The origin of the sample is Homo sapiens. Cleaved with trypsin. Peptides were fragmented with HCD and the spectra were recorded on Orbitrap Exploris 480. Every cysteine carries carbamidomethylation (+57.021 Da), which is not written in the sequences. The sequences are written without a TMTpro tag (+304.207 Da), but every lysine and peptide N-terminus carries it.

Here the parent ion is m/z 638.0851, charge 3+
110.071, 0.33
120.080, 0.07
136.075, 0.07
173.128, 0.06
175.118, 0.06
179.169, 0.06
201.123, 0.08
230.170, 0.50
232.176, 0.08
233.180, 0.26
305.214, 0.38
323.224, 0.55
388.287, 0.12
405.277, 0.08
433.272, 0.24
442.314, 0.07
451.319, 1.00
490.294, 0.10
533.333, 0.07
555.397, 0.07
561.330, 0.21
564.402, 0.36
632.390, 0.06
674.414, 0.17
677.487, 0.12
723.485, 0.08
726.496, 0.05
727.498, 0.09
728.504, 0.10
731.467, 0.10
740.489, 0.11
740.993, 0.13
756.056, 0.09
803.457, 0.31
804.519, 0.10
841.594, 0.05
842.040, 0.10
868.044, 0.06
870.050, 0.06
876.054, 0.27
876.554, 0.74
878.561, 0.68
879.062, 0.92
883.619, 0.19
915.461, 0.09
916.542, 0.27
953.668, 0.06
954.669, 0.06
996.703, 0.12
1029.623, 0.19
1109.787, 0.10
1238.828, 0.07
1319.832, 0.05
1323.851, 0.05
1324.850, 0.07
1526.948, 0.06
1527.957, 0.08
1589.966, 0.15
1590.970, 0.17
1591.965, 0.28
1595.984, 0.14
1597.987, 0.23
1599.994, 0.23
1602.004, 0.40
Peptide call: QGALELIKK, confident, 99%
Mods: only the fixed ones; Molecular formula: C69[13C]21H157N15[15N]6O22; Precursor error: -0.2 ppm; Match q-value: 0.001; Taxon: Homo sapiens; Residues whose order the peaks leave open: none
Peaks accounted for:
mz,ion
305.214,cleaved tag
405.277,a1
433.272,b1
442.314,y2 2+
451.319,y1
490.294,b2
533.333,a3
555.397,y4 2+
561.330,b3
674.414,b4
731.467,b8 2+
740.489,y8 2+
740.993,y8 2+ isotope
803.457,b5
883.619,y2
916.542,b6
996.703,y3
1029.623,b7
1109.787,y4
1238.828,y5